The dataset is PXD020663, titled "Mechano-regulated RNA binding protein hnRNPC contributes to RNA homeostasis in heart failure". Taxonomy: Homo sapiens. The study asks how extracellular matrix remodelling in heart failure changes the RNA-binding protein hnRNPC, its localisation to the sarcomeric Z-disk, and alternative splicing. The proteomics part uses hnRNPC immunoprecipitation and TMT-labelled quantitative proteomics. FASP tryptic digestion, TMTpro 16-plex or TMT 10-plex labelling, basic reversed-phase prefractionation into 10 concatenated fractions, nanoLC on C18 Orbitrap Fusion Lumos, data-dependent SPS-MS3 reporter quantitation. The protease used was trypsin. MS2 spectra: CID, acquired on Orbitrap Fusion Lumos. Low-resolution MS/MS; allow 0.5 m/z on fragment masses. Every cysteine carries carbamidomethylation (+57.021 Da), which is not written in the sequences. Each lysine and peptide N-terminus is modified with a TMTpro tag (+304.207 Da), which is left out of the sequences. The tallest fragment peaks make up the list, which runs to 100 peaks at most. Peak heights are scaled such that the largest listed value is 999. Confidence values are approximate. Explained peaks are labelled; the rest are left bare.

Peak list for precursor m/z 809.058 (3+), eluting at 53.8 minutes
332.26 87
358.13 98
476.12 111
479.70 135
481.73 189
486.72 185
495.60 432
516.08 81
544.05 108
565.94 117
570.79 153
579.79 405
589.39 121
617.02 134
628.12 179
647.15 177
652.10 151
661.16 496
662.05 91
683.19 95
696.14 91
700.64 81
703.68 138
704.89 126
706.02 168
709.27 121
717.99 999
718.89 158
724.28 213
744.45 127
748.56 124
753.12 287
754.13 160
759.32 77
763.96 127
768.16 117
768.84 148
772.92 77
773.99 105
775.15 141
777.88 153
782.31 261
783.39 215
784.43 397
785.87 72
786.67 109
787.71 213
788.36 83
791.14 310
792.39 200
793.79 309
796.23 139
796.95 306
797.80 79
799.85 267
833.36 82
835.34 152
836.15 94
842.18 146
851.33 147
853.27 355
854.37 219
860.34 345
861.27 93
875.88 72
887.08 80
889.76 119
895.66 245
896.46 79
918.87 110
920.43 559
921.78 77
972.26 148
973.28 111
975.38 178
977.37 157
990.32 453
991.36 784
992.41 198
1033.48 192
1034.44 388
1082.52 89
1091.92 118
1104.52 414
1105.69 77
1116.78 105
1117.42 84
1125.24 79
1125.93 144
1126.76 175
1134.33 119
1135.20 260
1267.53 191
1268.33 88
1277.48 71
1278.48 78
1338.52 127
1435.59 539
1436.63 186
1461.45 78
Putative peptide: not identified
Neutral mass: 2424.152 Da